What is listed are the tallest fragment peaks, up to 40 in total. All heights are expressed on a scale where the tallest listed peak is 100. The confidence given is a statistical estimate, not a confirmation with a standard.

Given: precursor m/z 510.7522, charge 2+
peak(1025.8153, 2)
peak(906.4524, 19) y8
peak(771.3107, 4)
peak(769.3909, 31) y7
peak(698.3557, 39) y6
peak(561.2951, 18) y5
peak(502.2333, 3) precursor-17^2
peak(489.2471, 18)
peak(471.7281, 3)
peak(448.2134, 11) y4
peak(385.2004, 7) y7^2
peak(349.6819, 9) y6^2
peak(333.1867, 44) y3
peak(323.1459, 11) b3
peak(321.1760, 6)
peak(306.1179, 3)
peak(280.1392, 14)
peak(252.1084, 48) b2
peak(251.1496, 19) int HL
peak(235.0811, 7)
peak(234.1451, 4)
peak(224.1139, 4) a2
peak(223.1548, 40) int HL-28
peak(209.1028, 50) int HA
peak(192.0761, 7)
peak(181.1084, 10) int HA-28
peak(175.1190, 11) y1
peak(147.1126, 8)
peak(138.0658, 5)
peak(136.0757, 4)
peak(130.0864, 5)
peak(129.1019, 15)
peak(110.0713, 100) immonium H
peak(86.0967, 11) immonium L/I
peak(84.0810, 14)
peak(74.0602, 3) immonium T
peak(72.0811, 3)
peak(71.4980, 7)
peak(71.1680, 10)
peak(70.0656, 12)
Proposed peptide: [+43.0058]-AHAHLDTGR
Confidence: high, 85%
Calculated monoisotopic mass: 1019.4897 Da
Precursor error: +0.2 ppm
Bonds covered: 7 of 8
Source protein: Neutral alpha-glucosidase AB (GANAB, Q14697)
Species: Homo sapiens

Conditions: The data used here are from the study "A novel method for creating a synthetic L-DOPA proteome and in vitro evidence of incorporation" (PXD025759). The biological material was derived from Homo sapiens. Recorded for this sample: strain: SH-SY5Y; material: cell lysate tryptic digest (pooled, untreated cells); treatment: tyrosinase conversion; dose: tyrosinase:peptide 10:1. Digested with trypsin. Note that the instrument was Q Exactive.